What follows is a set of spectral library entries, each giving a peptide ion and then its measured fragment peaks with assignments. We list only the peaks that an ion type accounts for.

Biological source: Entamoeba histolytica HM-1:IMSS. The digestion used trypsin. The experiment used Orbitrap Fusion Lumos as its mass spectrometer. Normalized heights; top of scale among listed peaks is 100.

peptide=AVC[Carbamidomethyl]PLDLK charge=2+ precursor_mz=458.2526
(129.102, 38) y1-H2O+
(130.086, 11) y1-NH3+
(133.043, 66) imm. C(cam)
(143.118, 100) a2+
(147.113, 28) y1+
(171.113, 27) b2+
(183.149, 7) int(PL-CO)
(211.144, 5) int(PL)
(230.096, 3) int(C[Carbamidomethyl]P-CO)
(242.186, 3) y2-H2O+
(258.091, 3) int(C[Carbamidomethyl]P)
(260.107, 4) int(VC[Carbamidomethyl])
(260.197, 32) y2+
(293.184, 4) y5++
(326.171, 25) int(PLD)
(331.143, 7) b3+
(364.194, 5) y6-H2O++
(371.175, 10) int(C[Carbamidomethyl]PL)
(373.199, 9) y6++
(375.223, 15) y3+
(439.256, 8) int(PLDL)
(486.201, 27) int(C[Carbamidomethyl]PLD)
(488.309, 8) y4+
(585.360, 53) y5+
(727.378, 7) y6-H2O+
(728.364, 9) y6-NH3+
(745.390, 43) y6+
Confidence: 99%